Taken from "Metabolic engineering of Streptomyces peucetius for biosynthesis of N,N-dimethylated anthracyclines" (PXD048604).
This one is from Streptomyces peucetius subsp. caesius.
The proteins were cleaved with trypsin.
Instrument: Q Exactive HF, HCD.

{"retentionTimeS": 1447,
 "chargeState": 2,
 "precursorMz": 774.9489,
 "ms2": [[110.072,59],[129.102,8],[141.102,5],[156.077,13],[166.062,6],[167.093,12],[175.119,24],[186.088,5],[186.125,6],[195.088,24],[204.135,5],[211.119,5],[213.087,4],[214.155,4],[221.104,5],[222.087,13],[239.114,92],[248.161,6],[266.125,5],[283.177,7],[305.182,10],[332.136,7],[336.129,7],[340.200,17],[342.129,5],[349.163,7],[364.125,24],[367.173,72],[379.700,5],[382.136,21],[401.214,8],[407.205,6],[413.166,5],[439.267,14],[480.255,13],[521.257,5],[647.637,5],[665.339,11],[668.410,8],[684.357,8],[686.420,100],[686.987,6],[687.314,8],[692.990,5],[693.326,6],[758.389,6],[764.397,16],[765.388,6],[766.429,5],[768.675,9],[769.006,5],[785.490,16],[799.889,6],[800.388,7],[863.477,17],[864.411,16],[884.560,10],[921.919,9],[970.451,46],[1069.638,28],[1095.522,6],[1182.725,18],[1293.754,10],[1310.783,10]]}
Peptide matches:
1) THQIGQVVPGKVTK(cam) (possible, 50%)
2) THQIGQVVPGK(cam)VTK (unlikely, 25%)
The peaks do not settle the modification site.
Ions assigned (first sequence): 686.420: y6 | 239.114: b2 | 367.173: b3 | 110.072: imm(H) | 1069.638: y10 | 1182.725: y11 | 863.477: b8 | 785.490: y7 | 480.255: b4 | 665.339: b6 | 1293.754: y12-NH3 | 305.182: y2 | 884.560: y8 | 1310.783: y12 | 668.410: y6-H2O | 283.177: internal PGK | 349.163: b3-H2O | 186.125: y1-H2O | 211.119: a2 | 766.429: precursor-NH3++ | 186.088: internal GQ | 221.104: b2-H2O | 204.135: y1 | 266.125: internal HQ